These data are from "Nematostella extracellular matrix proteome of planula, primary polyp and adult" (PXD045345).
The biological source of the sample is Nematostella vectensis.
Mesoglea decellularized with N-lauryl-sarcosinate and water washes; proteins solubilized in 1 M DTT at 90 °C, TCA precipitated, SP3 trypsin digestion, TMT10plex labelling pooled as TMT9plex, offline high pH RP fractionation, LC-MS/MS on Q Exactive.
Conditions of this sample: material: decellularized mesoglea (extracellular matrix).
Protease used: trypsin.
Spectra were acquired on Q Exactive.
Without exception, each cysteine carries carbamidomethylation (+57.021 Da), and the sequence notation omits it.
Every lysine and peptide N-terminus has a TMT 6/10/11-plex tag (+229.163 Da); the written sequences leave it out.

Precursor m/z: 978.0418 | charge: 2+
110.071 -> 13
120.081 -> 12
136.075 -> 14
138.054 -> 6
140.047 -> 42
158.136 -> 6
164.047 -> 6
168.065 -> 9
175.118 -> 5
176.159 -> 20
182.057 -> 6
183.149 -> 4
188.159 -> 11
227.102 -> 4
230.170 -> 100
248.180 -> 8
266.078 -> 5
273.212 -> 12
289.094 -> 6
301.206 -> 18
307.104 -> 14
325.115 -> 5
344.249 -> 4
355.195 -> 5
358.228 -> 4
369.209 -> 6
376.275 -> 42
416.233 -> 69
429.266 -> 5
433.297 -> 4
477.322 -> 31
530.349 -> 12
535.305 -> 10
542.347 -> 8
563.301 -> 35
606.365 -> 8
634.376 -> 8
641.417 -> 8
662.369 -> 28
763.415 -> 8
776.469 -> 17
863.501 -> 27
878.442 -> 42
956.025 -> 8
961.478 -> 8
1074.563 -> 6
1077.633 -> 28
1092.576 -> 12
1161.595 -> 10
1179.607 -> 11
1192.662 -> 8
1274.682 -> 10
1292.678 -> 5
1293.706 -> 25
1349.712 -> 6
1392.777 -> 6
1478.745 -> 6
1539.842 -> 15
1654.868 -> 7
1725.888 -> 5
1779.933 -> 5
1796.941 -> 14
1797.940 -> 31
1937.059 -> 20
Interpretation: ADFVTDTLSLGETK 0.99
Modifications: only the fixed ones
Theoretical neutral mass: 1954.0665 Da
Bonds covered: 12 of 13
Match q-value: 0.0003
Protein match: DNA polymerase (NEMVEDRAFT_v1g171103, A7SJ46)
Protein positions: 223-236
Fragment matches: 120.081 [imm. F], 230.170 [intact tag], 273.212 [a_1], 301.206 [b_1], 376.275 [y_1], 416.233 [b_2], 477.322 [y_2], 535.305 [a_3], 563.301 [b_3], 606.365 [y_3], 634.376 [a_4], 662.369 [b_4], 763.415 [b_5], 776.469 [y_5], 863.501 [y_6], 878.442 [b_6], 961.478 [b_7-18], 1074.563 [b_8-18], 1077.633 [y_8], 1092.576 [b_8], 1161.595 [b_9-18], 1179.607 [b_9], 1192.662 [y_9], 1274.682 [b_10-18], 1292.678 [b_10], 1293.706 [y_10], 1349.712 [b_11], 1392.777 [y_11], 1478.745 [b_12], 1539.842 [y_12], 1654.868 [y_13]